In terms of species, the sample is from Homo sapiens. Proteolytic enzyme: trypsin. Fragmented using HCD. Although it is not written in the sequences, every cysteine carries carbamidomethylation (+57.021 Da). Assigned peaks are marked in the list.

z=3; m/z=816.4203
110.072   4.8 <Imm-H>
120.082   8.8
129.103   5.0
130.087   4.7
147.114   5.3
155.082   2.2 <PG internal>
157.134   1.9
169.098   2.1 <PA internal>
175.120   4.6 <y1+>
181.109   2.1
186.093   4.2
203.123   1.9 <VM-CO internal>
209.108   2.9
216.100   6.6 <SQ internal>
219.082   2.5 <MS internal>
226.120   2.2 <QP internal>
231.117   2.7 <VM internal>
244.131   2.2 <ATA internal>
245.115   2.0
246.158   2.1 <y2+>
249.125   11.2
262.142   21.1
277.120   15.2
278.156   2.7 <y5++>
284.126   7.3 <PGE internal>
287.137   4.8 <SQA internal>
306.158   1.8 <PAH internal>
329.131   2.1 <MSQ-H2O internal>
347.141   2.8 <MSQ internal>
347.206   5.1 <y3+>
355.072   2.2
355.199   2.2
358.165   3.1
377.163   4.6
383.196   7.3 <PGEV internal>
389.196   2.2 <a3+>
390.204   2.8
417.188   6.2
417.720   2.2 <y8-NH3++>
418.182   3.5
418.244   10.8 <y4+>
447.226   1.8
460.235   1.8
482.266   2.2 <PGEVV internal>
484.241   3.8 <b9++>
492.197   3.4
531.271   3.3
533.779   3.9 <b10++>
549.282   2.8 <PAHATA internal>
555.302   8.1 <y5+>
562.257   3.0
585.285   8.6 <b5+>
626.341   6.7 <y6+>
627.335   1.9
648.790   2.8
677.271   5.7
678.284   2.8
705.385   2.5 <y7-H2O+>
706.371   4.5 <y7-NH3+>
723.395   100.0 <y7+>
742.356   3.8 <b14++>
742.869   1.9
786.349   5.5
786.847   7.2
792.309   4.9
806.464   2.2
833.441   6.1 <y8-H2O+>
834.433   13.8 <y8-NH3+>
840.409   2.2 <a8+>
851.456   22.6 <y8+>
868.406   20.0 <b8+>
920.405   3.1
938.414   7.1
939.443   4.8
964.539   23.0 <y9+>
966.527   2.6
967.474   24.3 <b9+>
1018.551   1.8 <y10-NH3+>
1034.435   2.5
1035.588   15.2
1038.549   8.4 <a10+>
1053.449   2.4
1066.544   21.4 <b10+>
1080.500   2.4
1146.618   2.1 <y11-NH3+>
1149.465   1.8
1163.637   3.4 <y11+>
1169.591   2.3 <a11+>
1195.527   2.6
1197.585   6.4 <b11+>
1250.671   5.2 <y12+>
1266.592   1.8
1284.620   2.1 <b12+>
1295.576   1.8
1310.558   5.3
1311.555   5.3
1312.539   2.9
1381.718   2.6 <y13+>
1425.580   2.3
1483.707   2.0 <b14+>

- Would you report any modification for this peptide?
  No, none to report.

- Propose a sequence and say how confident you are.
  MERPAPGEVVMSQAIQPAHATAR
ID confidence: confident, 99%
Alternatives: none close

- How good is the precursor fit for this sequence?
  The error is +7.4 ppm relative to the theoretical m/z of 816.4143.